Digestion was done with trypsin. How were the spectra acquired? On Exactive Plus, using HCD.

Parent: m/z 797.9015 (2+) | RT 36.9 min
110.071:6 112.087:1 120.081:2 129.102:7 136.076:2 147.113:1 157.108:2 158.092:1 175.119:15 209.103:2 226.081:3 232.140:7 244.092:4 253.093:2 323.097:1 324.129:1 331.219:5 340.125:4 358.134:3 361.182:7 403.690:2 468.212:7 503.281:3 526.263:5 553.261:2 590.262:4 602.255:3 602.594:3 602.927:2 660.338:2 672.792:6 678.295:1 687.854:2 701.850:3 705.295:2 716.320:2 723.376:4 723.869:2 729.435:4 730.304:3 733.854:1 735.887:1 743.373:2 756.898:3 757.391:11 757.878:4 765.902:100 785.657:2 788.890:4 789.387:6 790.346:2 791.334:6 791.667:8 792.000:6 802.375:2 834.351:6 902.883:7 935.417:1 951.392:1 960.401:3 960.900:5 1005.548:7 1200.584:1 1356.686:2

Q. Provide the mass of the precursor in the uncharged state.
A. 1593.788 Da, i.e. (m/z − 1.00728) × 2.

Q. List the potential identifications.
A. KM(ox)QADFEGVLERR
Match probability: 0.99

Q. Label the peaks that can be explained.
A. 112.087 = imm(R-NH3); 120.081 = imm(F); 157.108 = y1-H2O+; 158.092 = y1-NH3+; 175.119 = y1+; 331.219 = y2+; 503.281 = y8++; 526.263 = b5-CH4SO+; 590.262 = b5+; 660.338 = y11++; 729.435 = y6+; 733.854 = y12++; 765.902 = p-CH4SO++; 788.890 = p-H2O++; 789.387 = p-NH3++; 802.375 = b7-CH4SO+; 1005.548 = y8+; 1200.584 = b11-CH4SO+; 1356.686 = b12-CH4SO+

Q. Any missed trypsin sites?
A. The sequence shows 2: after K1 and R12.

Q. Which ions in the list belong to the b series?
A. b5.